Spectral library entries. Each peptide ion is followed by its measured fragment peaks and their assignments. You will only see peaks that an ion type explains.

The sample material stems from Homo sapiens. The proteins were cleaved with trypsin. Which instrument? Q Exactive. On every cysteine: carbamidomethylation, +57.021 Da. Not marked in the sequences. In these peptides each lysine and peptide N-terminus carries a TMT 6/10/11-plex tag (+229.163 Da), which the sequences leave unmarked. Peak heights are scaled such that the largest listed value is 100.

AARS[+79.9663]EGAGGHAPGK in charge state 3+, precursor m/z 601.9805
110.071 65 Imm-H
112.086 8 Imm-R-17
209.102 7 int HA
230.170 61 intact tag
264.676 7 b3^2
265.678 8 y3^2
348.175 6 b4^2
376.274 19 y1
433.296 21 y2
484.758 9 b9-98^2
530.349 100 y3
553.286 17 b10-98^2
588.808 7 b11-98^2
968.509 10 b9-98
Estimated probability: 99%

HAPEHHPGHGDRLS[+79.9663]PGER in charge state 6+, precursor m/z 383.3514
110.071 100 Imm-H
112.087 3 Imm-R-17
155.082 3 int PG
158.092 4 y1-17
167.093 4 int GH-28
175.119 13 y1
184.118 7 b1^2
195.087 3 int GH
230.170 22 intact tag
235.118 4 int HP
249.099 2 int EH-18
267.109 4 int EH
275.126 2 int HH
304.162 3 y2
339.233 7 a1
361.183 7 y3
364.163 3 int PEH
367.229 24 b1
398.725 3 y7-98^2
438.266 13 b2
441.211 2 y4-17
458.236 9 y4
484.748 4 y9-98^2
581.788 3 y11-98^2
630.315 3 y12-98^2
630.815 4 y12-98^2+i
664.360 8 b4
Estimated probability: 99%

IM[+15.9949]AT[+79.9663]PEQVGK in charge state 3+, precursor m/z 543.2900
199.107 15 int PE-28
227.102 16 int PE
230.170 68 intact tag
315.259 20 a1
343.253 35 b1
355.160 7 int PEQ
376.275 20 y1
426.290 14 b2-64
433.296 100 y2
490.288 27 b2
497.326 13 b3-64
532.364 48 y3
533.332 10 a3
561.326 10 b3
643.397 12 y4-17
644.362 49 b4-98
660.423 13 y4
771.453 7 y5-18
870.459 5 b6-98
Estimated probability: 99%

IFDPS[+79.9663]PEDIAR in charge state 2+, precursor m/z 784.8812
158.092 11 y1-17
175.119 32 y1
230.170 81 intact tag
315.259 28 a1
342.129 16 int PED
343.254 34 b1
359.240 37 y3
474.268 11 y4
490.322 14 b2
605.349 100 b3
700.362 30 y6
735.892 12 precursor-98^2
771.423 12 b5-98
866.436 83 y8-98
Estimated probability: 99%